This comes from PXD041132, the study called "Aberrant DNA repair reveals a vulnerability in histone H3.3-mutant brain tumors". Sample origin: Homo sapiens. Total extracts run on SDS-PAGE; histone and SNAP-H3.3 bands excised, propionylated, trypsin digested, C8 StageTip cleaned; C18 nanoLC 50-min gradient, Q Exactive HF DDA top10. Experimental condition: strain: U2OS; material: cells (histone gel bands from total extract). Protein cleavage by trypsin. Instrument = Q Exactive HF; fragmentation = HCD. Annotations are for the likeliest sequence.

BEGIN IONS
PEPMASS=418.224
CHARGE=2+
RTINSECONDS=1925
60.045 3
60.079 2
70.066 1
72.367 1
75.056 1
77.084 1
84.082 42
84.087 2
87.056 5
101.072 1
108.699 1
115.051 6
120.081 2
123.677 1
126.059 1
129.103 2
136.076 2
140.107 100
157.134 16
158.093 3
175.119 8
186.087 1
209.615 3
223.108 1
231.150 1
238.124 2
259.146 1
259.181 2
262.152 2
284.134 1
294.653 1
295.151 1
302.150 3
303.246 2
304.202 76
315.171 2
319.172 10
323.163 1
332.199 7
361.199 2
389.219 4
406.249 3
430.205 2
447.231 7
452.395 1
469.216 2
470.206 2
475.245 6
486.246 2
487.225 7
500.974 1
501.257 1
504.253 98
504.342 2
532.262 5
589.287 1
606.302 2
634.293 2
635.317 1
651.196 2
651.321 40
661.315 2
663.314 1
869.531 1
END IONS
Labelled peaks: 175.119: y1+ +R | 262.152: y2+ +S | 319.172: y3+ +G | 447.231: y4+ +Q | 504.253: y5+ +G | 651.321: y6+ +F | 332.199: b2+ +K[+56.0262]F | 389.219: b3+ +G | 158.093: y1-NH3+ | 430.205: y4-NH3+ | 486.246: y5-H2O+ | 487.225: y5-NH3+ | 634.293: y6-NH3+ | 315.171: b2-NH3+ | 157.134: a1+ | 304.202: a2+ | 186.087: internal GQ | 60.045: imm(S) | 101.072: imm(Q) | 120.081: imm(F)
Proposed peptide: K[+56.0262]FGQGSR - 85%; or [+56.0262]-KFGQGSR - 5%
Localization is not certain.
Modified residues: propionylation on K1
Calculated mass: 834.4348 Da
Bond coverage: 6 of 6
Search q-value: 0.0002
From protein: Small ribosomal subunit protein uS14 (RPS29, P62273)
Protein positions: 13-19
Precursor neutral mass: 834.433 Da
Order not fixed by the main ion series: none